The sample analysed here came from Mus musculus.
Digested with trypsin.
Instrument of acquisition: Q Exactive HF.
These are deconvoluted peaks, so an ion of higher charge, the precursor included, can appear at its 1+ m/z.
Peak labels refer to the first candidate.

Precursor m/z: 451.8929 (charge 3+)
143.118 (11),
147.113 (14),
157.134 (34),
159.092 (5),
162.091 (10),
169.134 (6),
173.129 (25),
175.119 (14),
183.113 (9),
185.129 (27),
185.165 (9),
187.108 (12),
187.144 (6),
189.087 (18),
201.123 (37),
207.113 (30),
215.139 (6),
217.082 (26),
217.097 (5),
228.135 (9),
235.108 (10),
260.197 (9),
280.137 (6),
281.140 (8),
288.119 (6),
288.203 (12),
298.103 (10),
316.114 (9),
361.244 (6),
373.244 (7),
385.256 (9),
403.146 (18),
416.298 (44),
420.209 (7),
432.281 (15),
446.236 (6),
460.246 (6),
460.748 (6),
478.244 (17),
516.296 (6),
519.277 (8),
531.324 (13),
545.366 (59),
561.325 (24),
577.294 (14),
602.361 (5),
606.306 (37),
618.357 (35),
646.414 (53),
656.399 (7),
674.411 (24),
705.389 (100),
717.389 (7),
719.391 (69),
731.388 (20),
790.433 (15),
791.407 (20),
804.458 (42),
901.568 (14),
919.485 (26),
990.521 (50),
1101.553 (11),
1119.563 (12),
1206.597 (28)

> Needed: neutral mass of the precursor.
1352.657 Da = 3 × (m/z − 1.00728).

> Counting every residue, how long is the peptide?
12 amino acid residues.

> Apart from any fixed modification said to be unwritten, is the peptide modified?
None to report.

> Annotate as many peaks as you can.
147.113 = y1 | 416.298 = y3 | 531.324 = y4 | 618.357 = y5 | 705.389 = y6 | 804.458 = y7 | 919.485 = y8 | 460.246 = y8^2 | 990.521 = y9 | 1119.563 = y10 | 1206.597 = y11 | 235.108 = b2 | 1101.553 = y10-18 | 217.097 = b2-18 | 207.113 = a2 | 288.119 = internal-SEA | 298.103 = internal-EAD-18 | 316.114 = internal-EAD | 403.146 = internal-SEAD | 460.748 = y8^2 M+1

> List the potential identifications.
FSEADVSSDLRK (confident, 99%)

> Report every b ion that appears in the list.
b2.